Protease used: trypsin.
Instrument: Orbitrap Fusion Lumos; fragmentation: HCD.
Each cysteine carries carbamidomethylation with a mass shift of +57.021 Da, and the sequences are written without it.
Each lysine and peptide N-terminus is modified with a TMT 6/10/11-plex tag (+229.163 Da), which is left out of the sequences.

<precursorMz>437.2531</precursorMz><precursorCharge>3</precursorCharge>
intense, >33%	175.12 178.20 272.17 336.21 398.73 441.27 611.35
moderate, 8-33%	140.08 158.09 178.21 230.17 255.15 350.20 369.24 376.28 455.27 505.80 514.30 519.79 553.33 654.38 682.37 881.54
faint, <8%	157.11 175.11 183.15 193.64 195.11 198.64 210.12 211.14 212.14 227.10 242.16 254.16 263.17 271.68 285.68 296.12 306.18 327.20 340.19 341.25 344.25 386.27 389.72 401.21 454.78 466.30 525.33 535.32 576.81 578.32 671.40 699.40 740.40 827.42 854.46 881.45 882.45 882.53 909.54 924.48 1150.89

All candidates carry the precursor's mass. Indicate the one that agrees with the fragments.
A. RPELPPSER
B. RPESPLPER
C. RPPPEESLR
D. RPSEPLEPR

Option D. Tally of matched b and y ions: 5 for A, 14 for B, 5 for C and 18 for D.

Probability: 99%
Peak identities:
y1	175.12
y2	272.17
y3	401.21
y4	514.30
y5	611.35
y5^2	306.18
y6	740.40
y7	827.42
y8	924.48
b1	386.27
b1^2	193.64
b3^2	285.68
b4	699.40
b4^2	350.20
b5^2	398.73
b6	909.54
b6^2	455.27
b7^2	519.79
y1-18	157.11
y1-17	158.09
y2-18	254.16
y2-17	255.15
b2-17	466.30
b3-17	553.33
b4-17	682.37
b5-18^2	389.72
a4	671.40
a6	881.54
internal PL-28	183.15
internal PL	211.14
internal EP	227.10
internal EPL	340.19
whole tag	230.17